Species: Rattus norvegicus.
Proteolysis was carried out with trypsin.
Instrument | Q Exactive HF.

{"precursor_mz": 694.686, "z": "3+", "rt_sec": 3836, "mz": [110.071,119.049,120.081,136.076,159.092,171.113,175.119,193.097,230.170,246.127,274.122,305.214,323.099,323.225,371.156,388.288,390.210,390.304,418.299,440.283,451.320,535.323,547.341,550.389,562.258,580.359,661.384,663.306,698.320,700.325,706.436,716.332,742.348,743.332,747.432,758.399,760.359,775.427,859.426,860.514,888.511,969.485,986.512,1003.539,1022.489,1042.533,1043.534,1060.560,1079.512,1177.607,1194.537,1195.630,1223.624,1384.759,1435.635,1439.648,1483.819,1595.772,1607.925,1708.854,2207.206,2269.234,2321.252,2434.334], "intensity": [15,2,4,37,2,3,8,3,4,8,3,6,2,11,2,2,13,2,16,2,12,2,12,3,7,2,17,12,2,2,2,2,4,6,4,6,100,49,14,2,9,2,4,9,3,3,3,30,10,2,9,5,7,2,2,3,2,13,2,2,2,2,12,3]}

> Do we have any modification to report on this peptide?
Yes, it is modified: a TMTpro tag on the N-terminus.

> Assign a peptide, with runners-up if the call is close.
[TMTpro]-LENNLDGYVPTGDSQR [99%]

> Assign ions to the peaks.
- imm. Y, 136.076
- y1, 175.119
- whole tag, 305.214
- internal PTGD, 371.156
- y3, 390.210
- a1, 390.304
- b1, 418.299
- b2, 547.341
- y5, 562.258
- b3, 661.384
- y6, 663.306
- y7-H2O, 742.348
- y7-NH3, 743.332
- a4, 747.432
- b4-NH3, 758.399
- y7, 760.359
- b4, 775.427
- y8, 859.426
- a5, 860.514
- b5, 888.511
- b6-NH3, 986.512
- b6, 1003.539
- y9, 1022.489
- b7-NH3, 1043.534
- b7, 1060.560
- y10, 1079.512
- y11, 1194.537
- a8, 1195.630
- b8, 1223.624